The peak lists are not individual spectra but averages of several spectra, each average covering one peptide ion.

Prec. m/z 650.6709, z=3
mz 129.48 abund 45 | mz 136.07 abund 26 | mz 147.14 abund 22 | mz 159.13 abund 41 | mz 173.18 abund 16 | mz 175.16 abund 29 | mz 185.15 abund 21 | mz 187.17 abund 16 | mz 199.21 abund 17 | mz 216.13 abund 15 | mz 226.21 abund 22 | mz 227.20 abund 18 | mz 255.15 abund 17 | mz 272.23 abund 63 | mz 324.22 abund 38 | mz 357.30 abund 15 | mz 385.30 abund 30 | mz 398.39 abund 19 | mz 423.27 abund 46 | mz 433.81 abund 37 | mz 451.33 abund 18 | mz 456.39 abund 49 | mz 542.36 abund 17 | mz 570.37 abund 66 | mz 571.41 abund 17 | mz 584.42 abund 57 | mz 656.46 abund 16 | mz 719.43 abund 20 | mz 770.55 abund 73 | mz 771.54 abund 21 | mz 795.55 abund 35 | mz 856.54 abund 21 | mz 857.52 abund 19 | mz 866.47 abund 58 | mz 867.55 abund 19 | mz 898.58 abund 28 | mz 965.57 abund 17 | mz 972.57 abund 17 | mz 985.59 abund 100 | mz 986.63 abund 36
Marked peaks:
m/z 175.16: y1
m/z 272.23: y2
m/z 385.30: y3
m/z 456.39: y4
m/z 584.42: y5
m/z 770.55: y6
m/z 898.58: y7
m/z 985.59: y8
m/z 187.17: b2
m/z 324.22: b3
m/z 423.27: b4
m/z 570.37: b5
m/z 795.55: b7
m/z 398.39: b7 2+
m/z 866.47: b8
m/z 433.81: b8 2+
m/z 965.57: b9
m/z 255.15: y2-NH3
m/z 542.36: a5
m/z 159.13: immonium W
m/z 571.41: b5 isotope
m/z 771.54: y6 isotope
m/z 867.55: b8 isotope
m/z 986.63: y8 isotope
Proposed peptides:
1) DAHVFPQAVSQWQALPR, probability 0.99
Modified residues: none
Theoretical neutral mass: 1948.9908 Da
Bond coverage: 14 of 16
Order taken from the database: D1-A2, P6-Q7

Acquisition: The sample was obtained from Zea mays. How were the ions fragmented? By HCD. Fragments were measured at unit resolution, so match them within 0.5 m/z.